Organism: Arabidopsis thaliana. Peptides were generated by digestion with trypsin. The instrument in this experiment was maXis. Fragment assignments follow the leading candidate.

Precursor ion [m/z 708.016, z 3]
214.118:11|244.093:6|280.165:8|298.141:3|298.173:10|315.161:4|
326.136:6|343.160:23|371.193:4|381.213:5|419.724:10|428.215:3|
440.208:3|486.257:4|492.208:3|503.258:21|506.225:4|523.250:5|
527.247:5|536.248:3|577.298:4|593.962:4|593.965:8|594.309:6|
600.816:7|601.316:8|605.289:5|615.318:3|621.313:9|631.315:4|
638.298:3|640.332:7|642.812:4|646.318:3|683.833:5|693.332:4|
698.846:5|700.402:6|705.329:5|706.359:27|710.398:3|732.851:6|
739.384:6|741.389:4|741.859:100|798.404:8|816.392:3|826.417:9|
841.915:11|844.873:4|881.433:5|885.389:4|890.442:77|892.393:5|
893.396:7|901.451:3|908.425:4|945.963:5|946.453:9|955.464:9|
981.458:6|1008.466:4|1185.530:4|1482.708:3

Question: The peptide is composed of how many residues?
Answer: Number of residues: 20.

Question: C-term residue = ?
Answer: R, arginine.

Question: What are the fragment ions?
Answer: 503.258 = y5, 739.384 = y7 +HV, 826.417 = y8 +S, 642.812 = y12++, 693.332 = y13++ +T, 1482.708 = y14 +P, 741.859 = y14++, 798.404 = y15++ +I, 841.915 = y16++ +S, 890.442 = y17++ +P, 593.965 = y17+++, 214.118 = b2 +VN, 343.160 = b3 +E, 440.208 = b4 +P, 527.247 = b5 +S, 640.332 = b6 +I, 945.963 = b18++, 946.453 = y9-NH3, 732.851 = y14-H2O++, 881.433 = y17-H2O++, 326.136 = b3-NH3, 908.425 = b9-NH3, 244.093 = internal NE, 371.193 = internal VPSS

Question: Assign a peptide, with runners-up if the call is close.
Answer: {"VNEPSIPTSAYHSHVPSSGR": "secure"}